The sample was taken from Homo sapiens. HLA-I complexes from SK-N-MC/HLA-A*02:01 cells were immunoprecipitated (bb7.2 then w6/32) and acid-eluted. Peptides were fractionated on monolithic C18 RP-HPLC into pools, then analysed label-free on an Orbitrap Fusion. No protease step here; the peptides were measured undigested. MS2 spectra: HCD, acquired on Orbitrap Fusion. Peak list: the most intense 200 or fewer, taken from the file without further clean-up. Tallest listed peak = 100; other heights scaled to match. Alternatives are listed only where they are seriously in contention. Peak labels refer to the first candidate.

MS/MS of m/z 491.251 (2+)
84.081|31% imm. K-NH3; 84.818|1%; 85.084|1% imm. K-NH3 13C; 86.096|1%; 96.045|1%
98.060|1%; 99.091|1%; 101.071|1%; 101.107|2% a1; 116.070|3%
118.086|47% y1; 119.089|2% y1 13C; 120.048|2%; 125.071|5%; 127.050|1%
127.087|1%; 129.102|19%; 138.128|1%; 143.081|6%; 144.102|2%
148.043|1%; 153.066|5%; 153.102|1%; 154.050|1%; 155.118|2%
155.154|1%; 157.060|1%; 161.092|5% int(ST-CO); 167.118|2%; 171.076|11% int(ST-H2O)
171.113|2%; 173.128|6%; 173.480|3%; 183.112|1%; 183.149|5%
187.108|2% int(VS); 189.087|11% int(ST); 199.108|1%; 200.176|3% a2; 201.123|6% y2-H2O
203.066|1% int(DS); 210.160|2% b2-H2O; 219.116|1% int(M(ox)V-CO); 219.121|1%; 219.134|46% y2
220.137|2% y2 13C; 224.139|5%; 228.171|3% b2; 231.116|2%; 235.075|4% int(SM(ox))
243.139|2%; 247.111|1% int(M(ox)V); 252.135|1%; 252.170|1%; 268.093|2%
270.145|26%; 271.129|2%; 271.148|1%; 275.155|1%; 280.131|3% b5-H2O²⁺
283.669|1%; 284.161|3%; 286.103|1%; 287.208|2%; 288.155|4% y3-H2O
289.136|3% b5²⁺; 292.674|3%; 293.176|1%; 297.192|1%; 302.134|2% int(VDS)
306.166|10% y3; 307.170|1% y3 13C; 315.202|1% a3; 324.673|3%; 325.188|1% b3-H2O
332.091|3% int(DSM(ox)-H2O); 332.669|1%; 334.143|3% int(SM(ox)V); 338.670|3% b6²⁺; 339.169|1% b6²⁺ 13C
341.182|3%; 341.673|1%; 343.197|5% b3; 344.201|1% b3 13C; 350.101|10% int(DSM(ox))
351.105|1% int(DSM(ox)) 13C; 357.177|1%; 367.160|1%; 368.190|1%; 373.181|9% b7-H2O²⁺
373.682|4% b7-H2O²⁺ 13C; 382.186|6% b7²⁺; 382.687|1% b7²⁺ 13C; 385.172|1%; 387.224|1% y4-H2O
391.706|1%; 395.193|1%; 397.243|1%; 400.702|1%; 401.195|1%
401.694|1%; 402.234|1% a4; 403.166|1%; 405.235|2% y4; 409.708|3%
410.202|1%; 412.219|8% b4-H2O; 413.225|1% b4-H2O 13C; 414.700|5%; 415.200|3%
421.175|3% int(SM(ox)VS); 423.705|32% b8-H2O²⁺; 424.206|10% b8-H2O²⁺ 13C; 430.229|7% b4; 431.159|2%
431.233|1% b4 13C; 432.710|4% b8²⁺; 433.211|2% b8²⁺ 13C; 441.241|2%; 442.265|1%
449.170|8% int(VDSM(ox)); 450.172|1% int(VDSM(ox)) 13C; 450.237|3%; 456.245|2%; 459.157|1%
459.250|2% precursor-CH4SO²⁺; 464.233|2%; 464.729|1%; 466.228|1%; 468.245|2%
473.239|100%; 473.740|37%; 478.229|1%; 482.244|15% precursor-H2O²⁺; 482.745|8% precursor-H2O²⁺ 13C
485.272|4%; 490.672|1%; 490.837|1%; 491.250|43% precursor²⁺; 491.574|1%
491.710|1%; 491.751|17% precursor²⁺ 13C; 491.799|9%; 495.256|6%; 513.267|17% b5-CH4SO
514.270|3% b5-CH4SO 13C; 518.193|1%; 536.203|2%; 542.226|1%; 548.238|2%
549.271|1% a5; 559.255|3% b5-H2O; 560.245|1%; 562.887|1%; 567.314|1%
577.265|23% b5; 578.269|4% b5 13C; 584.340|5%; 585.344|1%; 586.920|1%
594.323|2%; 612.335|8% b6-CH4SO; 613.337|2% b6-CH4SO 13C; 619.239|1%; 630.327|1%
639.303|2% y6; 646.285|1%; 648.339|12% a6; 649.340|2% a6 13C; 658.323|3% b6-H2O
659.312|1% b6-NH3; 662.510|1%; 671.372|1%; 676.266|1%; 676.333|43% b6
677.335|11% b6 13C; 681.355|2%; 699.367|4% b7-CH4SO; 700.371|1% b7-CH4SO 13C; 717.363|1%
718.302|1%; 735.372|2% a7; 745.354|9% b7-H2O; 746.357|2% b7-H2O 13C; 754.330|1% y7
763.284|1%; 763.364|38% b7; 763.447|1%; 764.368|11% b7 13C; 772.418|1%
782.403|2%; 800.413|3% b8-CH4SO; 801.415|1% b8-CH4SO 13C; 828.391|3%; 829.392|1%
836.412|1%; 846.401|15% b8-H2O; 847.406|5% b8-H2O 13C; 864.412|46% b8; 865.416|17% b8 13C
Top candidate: KVDSM(ox)VSTV (99%)
Mods: oxidation on M5; Formula: C40H72N10O16S; Calculated monoisotopic mass: 980.4848 Da; Share of listed intensity explained: 65%; Bond coverage: 7 of 8; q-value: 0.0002; Protein's organism: Homo sapiens; Observed mass: 980.487 Da